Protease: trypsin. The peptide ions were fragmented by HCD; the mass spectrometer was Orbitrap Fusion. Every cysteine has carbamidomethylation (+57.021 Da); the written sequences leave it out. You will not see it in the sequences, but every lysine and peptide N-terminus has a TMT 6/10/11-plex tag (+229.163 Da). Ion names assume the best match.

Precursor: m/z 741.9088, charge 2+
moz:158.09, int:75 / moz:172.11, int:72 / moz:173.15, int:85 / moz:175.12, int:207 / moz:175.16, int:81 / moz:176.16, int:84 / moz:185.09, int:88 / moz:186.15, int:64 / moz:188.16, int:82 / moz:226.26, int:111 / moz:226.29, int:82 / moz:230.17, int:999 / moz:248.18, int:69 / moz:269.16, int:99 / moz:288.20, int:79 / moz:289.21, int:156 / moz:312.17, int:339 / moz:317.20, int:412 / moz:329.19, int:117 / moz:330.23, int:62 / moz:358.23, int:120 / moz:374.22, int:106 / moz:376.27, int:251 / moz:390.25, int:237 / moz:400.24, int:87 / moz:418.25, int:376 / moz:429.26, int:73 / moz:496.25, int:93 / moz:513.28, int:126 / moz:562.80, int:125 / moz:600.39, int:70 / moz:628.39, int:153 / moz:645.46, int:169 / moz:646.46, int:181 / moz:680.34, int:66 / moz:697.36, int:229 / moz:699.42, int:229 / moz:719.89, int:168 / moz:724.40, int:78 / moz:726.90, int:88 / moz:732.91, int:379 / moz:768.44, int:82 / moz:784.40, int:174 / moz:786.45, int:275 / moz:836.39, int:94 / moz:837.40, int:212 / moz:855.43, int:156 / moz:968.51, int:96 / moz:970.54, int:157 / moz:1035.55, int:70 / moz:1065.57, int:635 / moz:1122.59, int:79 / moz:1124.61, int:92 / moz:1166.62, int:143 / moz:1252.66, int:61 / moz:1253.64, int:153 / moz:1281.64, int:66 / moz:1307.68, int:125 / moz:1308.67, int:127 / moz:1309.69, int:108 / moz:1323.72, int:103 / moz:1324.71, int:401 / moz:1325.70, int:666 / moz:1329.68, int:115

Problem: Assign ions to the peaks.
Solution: [(175.12, "y_1"), (329.19, "y_3"), (513.28, "y_5"), (697.36, "y_7"), (784.40, "y_8"), (855.43, "y_9"), (968.51, "y_10"), (1065.57, "y_11"), (1166.62, "y_12"), (317.20, "b_1"), (418.25, "b_2"), (628.39, "b_4"), (699.42, "b_5"), (786.45, "b_6"), (970.54, "b_8"), (158.09, "y_1-NH3"), (312.17, "y_3-NH3"), (496.25, "y_5-NH3"), (680.34, "y_7-NH3"), (400.24, "b_2-H2O"), (768.44, "b_6-H2O"), (289.21, "a_1"), (390.25, "a_2"), (600.39, "a_4"), (185.09, "SP internal"), (230.17, "cleaved tag")]

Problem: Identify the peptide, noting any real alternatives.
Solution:
  STPLASPSPSPGR - 99%